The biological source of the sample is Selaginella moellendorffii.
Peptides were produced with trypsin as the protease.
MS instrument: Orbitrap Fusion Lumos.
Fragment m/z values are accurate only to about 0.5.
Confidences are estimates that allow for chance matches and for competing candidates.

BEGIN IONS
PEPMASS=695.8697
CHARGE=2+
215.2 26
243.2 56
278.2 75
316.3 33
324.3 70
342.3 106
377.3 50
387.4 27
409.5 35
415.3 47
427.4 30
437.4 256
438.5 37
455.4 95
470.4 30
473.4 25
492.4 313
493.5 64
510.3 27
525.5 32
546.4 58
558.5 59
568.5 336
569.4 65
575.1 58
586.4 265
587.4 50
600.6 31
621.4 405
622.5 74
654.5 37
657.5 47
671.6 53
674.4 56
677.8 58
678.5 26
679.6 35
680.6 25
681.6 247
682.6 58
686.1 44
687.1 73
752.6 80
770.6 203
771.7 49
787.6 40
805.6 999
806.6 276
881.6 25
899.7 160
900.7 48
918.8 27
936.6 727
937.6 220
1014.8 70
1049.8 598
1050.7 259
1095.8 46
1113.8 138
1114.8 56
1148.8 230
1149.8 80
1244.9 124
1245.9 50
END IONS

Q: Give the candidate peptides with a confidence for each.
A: ELVLMLAEDVMK
Estimated probability: 0.99
Other contenders: none

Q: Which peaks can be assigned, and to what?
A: y2 (278.2) | y3 (377.3) | y4 (492.4) | y5 (621.4) | y7 (805.6) | y8 (936.6) | y9 (1049.8) | y9++ (525.5) | y10 (1148.8) | y10++ (575.1) | b2 (243.2) | b3 (342.3) | b4 (455.4) | b5 (586.4) | b7 (770.6) | b8 (899.7) | b9 (1014.8) | b10 (1113.8) | y6-H2O (674.4) | y7-H2O (787.6) | b3-H2O (324.3) | b4-H2O (437.4) | b5-H2O (568.5) | b6-H2O (681.6) | b7-H2O (752.6) | b8-H2O (881.6) | b10-H2O (1095.8) | a5 (558.5) | a6 (671.6) | b11 or y11-NH3 (1244.9) | parent-H2O++ (687.1) | y4 M+1 (493.5) | b5-H2O M+1 (569.4) | b5 M+1 (587.4) | y5 M+1 (622.5) | b6-H2O M+1 (682.6) | b7 M+1 (771.7) | y7 M+1 (806.6) | b8 M+1 (900.7) | y8 M+1 (937.6) | y9 M+1 (1050.7) | b10 M+1 (1114.8) | y10 M+1 (1149.8)

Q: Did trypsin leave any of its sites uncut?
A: Zero.

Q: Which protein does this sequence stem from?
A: Histidine decarboxylase (SELMODRAFT_272099, D8T2V6), residues 478 to 489; it is shared, with other genes numbering 1.

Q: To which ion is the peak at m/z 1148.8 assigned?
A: That peak, m/z 1148.8, is y10: the last 10 residues (VLMLAEDVMK), charge 1+.